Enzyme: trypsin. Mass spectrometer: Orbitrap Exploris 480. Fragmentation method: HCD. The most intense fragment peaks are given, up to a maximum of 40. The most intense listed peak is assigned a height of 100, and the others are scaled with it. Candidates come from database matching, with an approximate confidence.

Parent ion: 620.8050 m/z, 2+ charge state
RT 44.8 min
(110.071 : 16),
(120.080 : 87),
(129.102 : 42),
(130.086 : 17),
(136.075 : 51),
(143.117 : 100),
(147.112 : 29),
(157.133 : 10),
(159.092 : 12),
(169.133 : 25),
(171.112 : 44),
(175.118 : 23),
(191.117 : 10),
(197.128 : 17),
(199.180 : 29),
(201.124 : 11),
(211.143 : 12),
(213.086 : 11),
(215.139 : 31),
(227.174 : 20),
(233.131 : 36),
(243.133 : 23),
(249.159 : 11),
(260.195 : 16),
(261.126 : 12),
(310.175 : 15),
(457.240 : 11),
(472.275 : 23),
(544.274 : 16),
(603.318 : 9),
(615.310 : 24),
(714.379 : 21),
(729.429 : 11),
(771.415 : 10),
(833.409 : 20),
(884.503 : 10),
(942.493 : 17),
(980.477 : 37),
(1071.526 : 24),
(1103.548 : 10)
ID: M(ox)LFTEEWLR
Chance of being right: 99%
Intensity explained: 27%
Backbone bonds with an ion: 4 of 8
Measured neutral mass: 1239.595 Da
Order not fixed by the main ion series: M1-L2, T4-E5, E6-L8
Fragment matches: 175.118: y1 | 603.318: y4 | 833.409: y6 | 980.477: y7 | 261.126: b2 | 197.128: b2-CH4SO | 233.131: a2 | 120.080: immonium F | 159.092: immonium W
Further peaks fit a co-eluting peptide: AVEDLVASFYK (2+), giving 147.112: y1 | 171.112: b2 | 310.175: y2 | 457.240: y3 | 544.274: y4 | 615.310: y5 | 714.379: y6 | 1071.526: y9